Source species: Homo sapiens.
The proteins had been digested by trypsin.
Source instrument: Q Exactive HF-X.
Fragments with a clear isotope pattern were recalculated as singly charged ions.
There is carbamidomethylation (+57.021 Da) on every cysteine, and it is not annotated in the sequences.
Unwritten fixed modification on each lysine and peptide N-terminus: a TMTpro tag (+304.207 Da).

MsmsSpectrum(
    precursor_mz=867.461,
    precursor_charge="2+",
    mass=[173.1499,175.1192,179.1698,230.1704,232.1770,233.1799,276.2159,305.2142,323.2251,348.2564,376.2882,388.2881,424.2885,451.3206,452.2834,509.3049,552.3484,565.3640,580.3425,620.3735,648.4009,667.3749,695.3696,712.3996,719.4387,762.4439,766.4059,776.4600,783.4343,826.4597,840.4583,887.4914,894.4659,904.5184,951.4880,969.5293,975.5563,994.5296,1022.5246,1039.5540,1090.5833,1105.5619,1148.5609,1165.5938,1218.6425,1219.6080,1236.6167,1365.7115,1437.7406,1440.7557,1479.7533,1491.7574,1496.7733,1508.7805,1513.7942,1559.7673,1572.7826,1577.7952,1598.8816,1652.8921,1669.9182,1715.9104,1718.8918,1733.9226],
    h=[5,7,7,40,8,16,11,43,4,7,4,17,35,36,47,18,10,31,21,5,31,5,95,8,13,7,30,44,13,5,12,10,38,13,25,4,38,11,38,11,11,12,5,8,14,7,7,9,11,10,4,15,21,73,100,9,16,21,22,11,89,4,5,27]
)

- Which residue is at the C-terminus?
  The residue is lysine (K).

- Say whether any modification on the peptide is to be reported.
  Yes. The peptide carries the following: oxidation on M9.

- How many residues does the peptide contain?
  11 residues.

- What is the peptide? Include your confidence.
  FGADAQGAM(ox)NK
Estimated confidence: firm, 99%

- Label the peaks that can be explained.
  intact tag (305.2142); a1 (424.2885); y1 (451.3206); b1 (452.2834); b2 (509.3049); a3 (552.3484); y2 (565.3640); b3 (580.3425); y3-CH4SO (648.4009); a4 (667.3749); b4 (695.3696); y3 (712.3996); y4-CH4SO (719.4387); b5 (766.4059); y5-CH4SO (776.4600); y4 (783.4343); y5 (840.4583); b6 (894.4659); y6-CH4SO (904.5184); b7 (951.4880); y7-CH4SO (975.5563); a8 (994.5296); b8 (1022.5246); y7 (1039.5540); y8-CH4SO (1090.5833); b9-CH4SO (1105.5619); y10-CH4SO (1218.6425); b10-CH4SO (1219.6080); precursor (1733.9226)

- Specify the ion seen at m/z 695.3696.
  Assignment for m/z 695.3696: b4, i.e. the first 4 residues (FGAD), charge 1+.

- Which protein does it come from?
  Myoglobin (MB, P02144), residues 124 to 134.

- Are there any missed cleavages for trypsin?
  Zero.